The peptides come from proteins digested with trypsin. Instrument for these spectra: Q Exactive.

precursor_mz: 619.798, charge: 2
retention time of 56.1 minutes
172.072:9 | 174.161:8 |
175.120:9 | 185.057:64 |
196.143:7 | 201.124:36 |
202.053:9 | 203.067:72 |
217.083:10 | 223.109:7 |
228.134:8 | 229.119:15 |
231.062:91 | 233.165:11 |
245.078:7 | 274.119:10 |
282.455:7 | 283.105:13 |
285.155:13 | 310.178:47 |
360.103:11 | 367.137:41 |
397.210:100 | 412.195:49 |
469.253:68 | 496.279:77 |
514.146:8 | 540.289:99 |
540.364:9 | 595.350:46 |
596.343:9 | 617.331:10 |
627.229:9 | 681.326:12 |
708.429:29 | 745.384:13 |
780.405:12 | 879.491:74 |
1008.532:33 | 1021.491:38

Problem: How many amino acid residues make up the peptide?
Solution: 11 residues.

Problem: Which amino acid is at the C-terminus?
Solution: Lysine, written K.

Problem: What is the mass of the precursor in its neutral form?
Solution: 1237.581 Da = 2 × (m/z − 1.00728).

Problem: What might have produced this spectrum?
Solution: DDEGNLVVSYK (99%)

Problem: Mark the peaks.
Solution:
- GN internal, 172.07
- a2, 203.07
- DE-CO internal, 217.08
- NL internal, 228.13
- b2, 231.06
- DE internal, 245.08
- GNL internal, 285.16
- y2, 310.18
- b3, 360.10
- y3, 397.21
- y4, 496.28
- b5-NH3, 514.15
- y5, 595.35
- b6-NH3, 627.23
- y6, 708.43
- y8, 879.49
- y9, 1008.53